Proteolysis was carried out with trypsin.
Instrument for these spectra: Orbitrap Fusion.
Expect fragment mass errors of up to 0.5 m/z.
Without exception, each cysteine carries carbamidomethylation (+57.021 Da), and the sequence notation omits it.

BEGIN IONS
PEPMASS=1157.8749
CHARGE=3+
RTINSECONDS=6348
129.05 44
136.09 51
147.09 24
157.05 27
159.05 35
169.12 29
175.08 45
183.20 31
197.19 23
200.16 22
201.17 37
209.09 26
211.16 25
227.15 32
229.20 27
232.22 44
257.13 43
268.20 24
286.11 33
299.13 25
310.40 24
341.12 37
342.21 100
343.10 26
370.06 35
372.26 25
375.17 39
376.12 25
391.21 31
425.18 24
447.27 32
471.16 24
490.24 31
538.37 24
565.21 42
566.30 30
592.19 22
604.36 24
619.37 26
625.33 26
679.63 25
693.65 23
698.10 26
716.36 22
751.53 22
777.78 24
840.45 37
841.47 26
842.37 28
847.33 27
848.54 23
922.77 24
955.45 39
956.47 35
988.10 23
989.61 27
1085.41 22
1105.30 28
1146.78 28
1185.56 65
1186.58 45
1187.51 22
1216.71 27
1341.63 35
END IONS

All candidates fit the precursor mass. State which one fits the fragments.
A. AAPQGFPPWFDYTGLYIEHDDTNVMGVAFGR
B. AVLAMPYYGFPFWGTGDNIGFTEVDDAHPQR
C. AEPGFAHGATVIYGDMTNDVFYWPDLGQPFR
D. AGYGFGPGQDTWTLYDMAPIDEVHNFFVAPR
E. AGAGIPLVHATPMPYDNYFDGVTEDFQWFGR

Which one? E, AGAGIPLVHATPMPYDNYFDGVTEDFQWFGR.

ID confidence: almost certain, 99%
Fragment ions:
| m/z | ion |
|---|---|
| 129.05 | b2 |
| 136.09 | immonium Y |
| 157.05 | y1-H2O |
| 159.05 | immonium W |
| 175.08 | y1 |
| 200.16 | b3 |
| 232.22 | y2 |
| 257.13 | b4 |
| 370.06 | b5 |
| 565.21 | y4 |
| 840.45 | y6 |
| 841.47 | y6 iso1 |
| 955.45 | y7 |
| 989.61 | y16-H2O^2 |
| 1185.56 | y9 |
| 1186.58 | y9 iso1 |
| 1216.71 | b13 |
| 1341.63 | y11 |